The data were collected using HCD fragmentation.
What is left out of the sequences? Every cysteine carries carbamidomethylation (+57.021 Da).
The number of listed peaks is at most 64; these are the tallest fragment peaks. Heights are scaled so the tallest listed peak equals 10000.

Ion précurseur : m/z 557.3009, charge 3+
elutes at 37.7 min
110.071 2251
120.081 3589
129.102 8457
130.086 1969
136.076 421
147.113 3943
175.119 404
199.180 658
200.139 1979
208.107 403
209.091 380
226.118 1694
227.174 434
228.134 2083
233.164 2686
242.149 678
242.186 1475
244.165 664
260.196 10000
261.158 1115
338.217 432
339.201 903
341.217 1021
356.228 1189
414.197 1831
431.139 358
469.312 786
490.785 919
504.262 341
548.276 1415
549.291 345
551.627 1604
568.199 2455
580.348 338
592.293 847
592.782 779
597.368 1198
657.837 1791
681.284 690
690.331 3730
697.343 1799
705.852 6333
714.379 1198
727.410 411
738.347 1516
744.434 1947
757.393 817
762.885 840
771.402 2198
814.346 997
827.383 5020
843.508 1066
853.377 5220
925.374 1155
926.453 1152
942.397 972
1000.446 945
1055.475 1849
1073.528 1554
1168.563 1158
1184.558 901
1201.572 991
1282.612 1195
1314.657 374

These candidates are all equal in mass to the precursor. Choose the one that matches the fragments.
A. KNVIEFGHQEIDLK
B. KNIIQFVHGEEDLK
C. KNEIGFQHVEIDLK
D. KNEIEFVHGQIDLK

B
Ion matches (b and y): 5 for A, 20 for B, 5 for C and 5 for D.

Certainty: 0.99
Marked peaks:
m/z 260.196: y2
m/z 129.102: y1-H2O
m/z 705.852: b12(2+)
m/z 827.383: y7
m/z 147.113: y1
m/z 690.331: y6
m/z 120.081: imm. F
m/z 110.071: imm. H
m/z 771.402: y13(2+)
m/z 228.134: int. NI
m/z 200.139: int. NI-CO
m/z 130.086: y1-NH3
m/z 744.434: b6
m/z 414.197: y7(2+)
m/z 697.343: b12-NH3(2+)
m/z 657.837: y11(2+)
m/z 226.118: b2-NH3
m/z 551.627: parent-NH3(3+)
m/z 1073.528: y9
m/z 242.186: y2-H2O
m/z 597.368: b5
m/z 714.379: y12(2+)
m/z 356.228: b3
m/z 926.453: y8
m/z 843.508: b7
m/z 341.217: int. NII
m/z 1201.572: y10
m/z 490.785: b8(2+)
m/z 339.201: b3-NH3
m/z 1184.558: y10-NH3
m/z 592.293: y10-H2O(2+)
m/z 762.885: y13-NH3(2+)
m/z 469.312: b4
m/z 592.782: y10-NH3(2+)
m/z 242.149: int. IQ
m/z 199.180: int. II-CO
m/z 227.174: int. II
m/z 338.217: b3-H2O
m/z 727.410: b6-NH3
m/z 1314.657: y11
m/z 431.139: int. GEED
m/z 504.262: y4
m/z 580.348: b5-NH3